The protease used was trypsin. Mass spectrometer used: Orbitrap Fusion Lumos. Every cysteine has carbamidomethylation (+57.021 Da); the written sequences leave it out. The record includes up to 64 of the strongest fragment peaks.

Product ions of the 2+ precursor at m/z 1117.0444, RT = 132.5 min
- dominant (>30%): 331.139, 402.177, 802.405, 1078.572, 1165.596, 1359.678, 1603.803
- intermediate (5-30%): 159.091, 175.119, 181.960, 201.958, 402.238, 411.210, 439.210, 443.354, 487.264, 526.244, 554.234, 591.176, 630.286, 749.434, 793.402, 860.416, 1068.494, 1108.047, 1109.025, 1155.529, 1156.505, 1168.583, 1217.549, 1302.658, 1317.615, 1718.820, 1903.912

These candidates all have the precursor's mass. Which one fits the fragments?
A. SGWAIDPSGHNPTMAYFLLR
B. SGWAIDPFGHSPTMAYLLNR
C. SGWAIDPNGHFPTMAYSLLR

Choose B, SGWAIDPFGHSPTMAYLLNR.

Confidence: 99%
Marked peaks: imm. W (159.091), y1 (175.119), b3 (331.139), b4 (402.177), y3 (402.238), internal PFGH (439.210), b6 (630.286), y6 (749.434), y14-H2O 2+ (793.402), y14 2+ (802.405), b10 (1068.494), y9 (1078.572), precursor-H2O 2+ (1108.047), b11 (1155.529), y10 (1165.596), y11 (1302.658), y12 (1359.678), y14 (1603.803), y15 (1718.820)